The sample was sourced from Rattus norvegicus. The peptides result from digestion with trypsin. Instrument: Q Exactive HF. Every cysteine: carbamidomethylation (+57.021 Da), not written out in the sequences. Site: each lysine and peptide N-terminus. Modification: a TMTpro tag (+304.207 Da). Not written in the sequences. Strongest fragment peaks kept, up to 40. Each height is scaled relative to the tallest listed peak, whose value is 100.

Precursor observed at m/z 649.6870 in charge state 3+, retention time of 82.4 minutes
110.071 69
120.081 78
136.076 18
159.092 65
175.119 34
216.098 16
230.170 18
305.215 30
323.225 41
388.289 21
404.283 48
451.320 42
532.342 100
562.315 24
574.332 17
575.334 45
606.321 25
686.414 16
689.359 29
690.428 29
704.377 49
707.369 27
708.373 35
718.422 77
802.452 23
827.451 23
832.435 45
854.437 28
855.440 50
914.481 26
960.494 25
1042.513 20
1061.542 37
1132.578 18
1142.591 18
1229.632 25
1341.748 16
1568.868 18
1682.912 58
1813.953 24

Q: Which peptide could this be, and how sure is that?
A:
1) VQWPATQQGMLVER - 99%

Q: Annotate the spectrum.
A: [(532.34, "b2"), (718.42, "b3"), (159.09, "immonium W"), (704.38, "y6"), (404.28, "b1"), (832.44, "y7"), (1061.54, "y9"), (175.12, "y1"), (305.22, "intact tag"), (690.43, "a3"), (1229.63, "y11"), (960.49, "y8"), (1132.58, "y10")]

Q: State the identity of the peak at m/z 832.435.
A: Peak at m/z 832.435, assigned y7: the last 7 residues (QGMLVER), charge 1+.

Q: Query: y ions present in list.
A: y1, y6, y7, y8, y9, y10 and y11.